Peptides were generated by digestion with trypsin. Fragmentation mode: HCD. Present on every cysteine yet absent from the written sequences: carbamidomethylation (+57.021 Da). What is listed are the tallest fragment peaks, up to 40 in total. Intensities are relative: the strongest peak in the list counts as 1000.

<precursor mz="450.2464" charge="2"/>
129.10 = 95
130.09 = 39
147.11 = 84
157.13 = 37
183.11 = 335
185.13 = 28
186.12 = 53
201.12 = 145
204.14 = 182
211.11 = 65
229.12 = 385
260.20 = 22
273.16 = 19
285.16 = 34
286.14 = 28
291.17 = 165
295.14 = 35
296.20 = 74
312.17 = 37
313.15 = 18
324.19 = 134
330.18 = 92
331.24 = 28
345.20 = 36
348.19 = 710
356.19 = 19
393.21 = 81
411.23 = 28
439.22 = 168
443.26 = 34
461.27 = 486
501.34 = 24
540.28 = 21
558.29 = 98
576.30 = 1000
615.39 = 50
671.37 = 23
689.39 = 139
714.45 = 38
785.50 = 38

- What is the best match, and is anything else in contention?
    (pyro)-QVIDLGSGK | 0.99

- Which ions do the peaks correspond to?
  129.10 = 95 y1-18
130.09 = 39 y1-17
147.11 = 84 y1
157.13 = 37 none
183.11 = 335 a2
185.13 = 28 none
186.12 = 53 y2-18
201.12 = 145 ID-28 internal
204.14 = 182 y2
211.11 = 65 b2
229.12 = 385 ID internal
260.20 = 22 none
273.16 = 19 y3-18
285.16 = 34 none
286.14 = 28 DLG internal
291.17 = 165 y3
295.14 = 35 none
296.20 = 74 a3
312.17 = 37 none
313.15 = 18 none
324.19 = 134 b3
330.18 = 92 y4-18
331.24 = 28 none
345.20 = 36 y7^2+
348.19 = 710 y4
356.19 = 19 none
393.21 = 81 none
411.23 = 28 a4
439.22 = 168 b4
443.26 = 34 y5-18
461.27 = 486 y5
501.34 = 24 none
540.28 = 21 none
558.29 = 98 y6-18
576.30 = 1000 y6
615.39 = 50 none
671.37 = 23 y7-18
689.39 = 139 y7
714.45 = 38 none
785.50 = 38 none

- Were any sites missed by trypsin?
  Missed cleavages: none.